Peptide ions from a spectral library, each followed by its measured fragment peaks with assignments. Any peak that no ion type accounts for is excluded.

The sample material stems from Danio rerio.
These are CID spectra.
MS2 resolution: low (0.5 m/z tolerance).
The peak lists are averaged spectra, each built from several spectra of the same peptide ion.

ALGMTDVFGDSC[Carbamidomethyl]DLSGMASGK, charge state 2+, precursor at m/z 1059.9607
peak(550.6, 268) (y6)
peak(637.2, 352) (y7)
peak(638.2, 122) (y7 iso1)
peak(750.6, 193) (y8)
peak(817.4, 156) (b8-H2O)
peak(835.4, 335) (b8)
peak(865.4, 182) (y9)
peak(874.6, 123) (b9-H2O)
peak(967.8, 488) (y19²⁺)
peak(1007.8, 591) (b10)
peak(1025.6, 428) (y10)
peak(1051.0, 462) (parent-H2O²⁺)
peak(1094.6, 167) (b11)
peak(1112.6, 621) (y11)
peak(1113.4, 281) (y11 iso1)
peak(1227.4, 126) (y12)
peak(1284.6, 1000) (y13)
peak(1285.6, 301) (y13 iso1)
peak(1431.6, 659) (y14)
peak(1482.8, 157) (b14)
peak(1530.8, 220) (y15)
peak(1829.0, 244) (b18)
ID confidence: secure, 99%

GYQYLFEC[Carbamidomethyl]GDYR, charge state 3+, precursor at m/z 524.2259
peak(338.0, 80) (y2)
peak(399.8, 322) (y6²⁺)
peak(473.4, 1000) (y7²⁺)
peak(510.0, 106) (y4)
peak(511.0, 45) (y4 iso1)
peak(512.0, 102) (b4)
peak(513.0, 34) (b4 iso1)
peak(530.0, 49) (y8²⁺)
peak(612.0, 96) (y9²⁺)
peak(625.0, 487) (b5)
peak(626.0, 193) (b5 iso1)
peak(670.0, 80) (y5)
peak(671.0, 25) (y5 iso1)
peak(772.2, 194) (b6)
peak(773.2, 96) (b6 iso1)
peak(901.2, 29) (b7)
ID confidence: secure, 99%